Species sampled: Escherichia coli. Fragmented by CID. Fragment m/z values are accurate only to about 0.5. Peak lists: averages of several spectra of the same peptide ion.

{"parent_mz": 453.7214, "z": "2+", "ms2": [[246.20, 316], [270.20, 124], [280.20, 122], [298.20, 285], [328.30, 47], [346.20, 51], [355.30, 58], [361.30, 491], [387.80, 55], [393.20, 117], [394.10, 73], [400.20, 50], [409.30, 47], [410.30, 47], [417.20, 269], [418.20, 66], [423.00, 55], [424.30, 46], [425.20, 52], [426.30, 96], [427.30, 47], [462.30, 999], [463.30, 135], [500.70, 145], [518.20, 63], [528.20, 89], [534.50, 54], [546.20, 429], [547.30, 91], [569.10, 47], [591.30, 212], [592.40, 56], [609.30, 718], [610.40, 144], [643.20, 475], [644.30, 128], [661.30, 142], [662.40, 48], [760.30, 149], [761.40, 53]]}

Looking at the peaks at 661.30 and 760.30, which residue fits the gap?
Observed difference: 99.00. Matching residue: valine (V). Residue mass: 99.07.

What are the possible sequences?
Q(pyro)WFTDVK, 99%

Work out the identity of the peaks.
mz,ion
246.20,y2
361.30,y3
462.30,y4
609.30,y5
298.20,b2
546.20,b4
661.30,b5
760.30,b6
591.30,y5-H2O
280.20,b2-H2O
528.20,b4-H2O
643.20,b5-H2O
270.20,a2
417.20,a3
463.30,y4 iso1
547.30,b4 iso1
610.40,y5 iso1
662.40,b5 iso1
761.40,b6 iso1

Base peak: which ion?
Assignment for m/z 462.30: y4, i.e. the last 4 residues (TDVK), charge 1+.

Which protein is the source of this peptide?
Large ribosomal subunit protein bL21 (rplU, P0AG48), residues 91 to 97.

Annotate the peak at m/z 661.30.
For m/z 661.30, the assignment is b5: the first 5 residues (QWFTD), charge 1+.

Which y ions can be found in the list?
y2, y3, y4 and y5.